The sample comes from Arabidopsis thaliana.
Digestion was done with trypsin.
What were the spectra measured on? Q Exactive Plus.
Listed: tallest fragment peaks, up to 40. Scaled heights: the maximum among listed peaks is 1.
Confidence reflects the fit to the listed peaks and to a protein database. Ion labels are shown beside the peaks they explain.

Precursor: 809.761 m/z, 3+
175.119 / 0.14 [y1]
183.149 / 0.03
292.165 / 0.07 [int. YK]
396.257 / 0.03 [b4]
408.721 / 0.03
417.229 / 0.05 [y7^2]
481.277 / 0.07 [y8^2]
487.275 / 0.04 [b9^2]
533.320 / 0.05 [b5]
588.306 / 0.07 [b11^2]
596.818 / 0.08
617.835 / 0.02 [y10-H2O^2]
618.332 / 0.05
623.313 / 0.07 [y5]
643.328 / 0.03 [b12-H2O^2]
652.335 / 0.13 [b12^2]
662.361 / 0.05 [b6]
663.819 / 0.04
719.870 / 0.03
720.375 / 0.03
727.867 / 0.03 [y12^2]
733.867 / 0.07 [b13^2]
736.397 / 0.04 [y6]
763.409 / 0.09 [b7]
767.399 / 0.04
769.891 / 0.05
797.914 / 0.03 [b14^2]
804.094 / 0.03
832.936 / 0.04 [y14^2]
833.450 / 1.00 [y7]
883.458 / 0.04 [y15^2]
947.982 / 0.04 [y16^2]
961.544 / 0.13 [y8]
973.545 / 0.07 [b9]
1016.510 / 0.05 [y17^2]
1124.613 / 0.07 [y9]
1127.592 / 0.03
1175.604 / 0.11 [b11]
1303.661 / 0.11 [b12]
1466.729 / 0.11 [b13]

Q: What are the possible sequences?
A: {"KGPLHETPISDQYKPLGYLDR": "99%"}

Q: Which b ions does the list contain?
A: b4, b5, b6, b7, b9, b11, b12, b13 and b14.

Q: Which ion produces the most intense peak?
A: m/z 833.450 is labelled y7, which refers to the last 7 residues (PLGYLDR), charge 1+.